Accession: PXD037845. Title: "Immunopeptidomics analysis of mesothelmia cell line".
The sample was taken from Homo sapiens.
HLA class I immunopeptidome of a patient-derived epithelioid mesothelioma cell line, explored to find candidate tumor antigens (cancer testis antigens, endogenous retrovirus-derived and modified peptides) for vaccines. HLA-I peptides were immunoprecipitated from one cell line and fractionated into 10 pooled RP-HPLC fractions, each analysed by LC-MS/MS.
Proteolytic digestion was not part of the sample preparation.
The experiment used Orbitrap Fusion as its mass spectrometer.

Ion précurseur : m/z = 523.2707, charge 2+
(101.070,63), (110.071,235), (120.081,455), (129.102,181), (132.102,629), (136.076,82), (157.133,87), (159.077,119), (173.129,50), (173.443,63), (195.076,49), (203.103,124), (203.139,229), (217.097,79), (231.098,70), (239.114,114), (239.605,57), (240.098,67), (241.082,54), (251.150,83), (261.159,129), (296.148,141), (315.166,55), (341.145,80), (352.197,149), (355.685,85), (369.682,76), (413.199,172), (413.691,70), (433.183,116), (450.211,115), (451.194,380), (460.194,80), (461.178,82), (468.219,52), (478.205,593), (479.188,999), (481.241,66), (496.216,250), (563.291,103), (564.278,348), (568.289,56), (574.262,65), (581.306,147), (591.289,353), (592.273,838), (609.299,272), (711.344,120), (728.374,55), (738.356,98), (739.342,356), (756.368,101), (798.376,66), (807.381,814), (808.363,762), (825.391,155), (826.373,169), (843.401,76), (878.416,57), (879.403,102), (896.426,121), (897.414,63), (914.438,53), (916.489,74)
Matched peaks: 101.070: a_1, 110.071: Imm-H, 120.081: Imm-F, 132.102: y_1, 159.077: int(SA), 203.103: int(ET-CO), 203.139: y_2, 231.098: int(ET), 239.114: int(TH), 239.605: b_4-H2O++, 240.098: b_2-H2O, 241.082: b_2-NH3, 251.150: int(HL), 261.159: int(LF), 296.148: b_5-H2O++, 341.145: b_3-H2O, 352.197: int(THL), 369.682: b_6-H2O++, 413.199: b_7-H2O++, 413.691: b_7-NH3++, 468.219: a_4, 478.205: b_4-H2O, 479.188: b_4-NH3, 481.241: int(ETHL), 496.216: b_4, 581.306: a_5, 591.289: b_5-H2O, 592.273: b_5-NH3, 609.299: b_5, 728.374: a_6, 738.356: b_6-H2O, 739.342: b_6-NH3, 756.368: b_6, 825.391: b_7-H2O, 826.373: b_7-NH3, 843.401: b_7, 896.426: b_8-H2O, 897.414: b_8-NH3, 914.438: b_8
Call: QETHLFSAI (high)
Molecular formula: C47H72N12O15
Theoretical neutral mass: 1044.5240 Da
Share of listed intensity explained: 66%
Backbone bonds with an ion: 5 of 8
From protein: RAD50-interacting protein 1 (RINT1, Q6NUQ1)
Residues whose order the peaks leave open: Q1-H4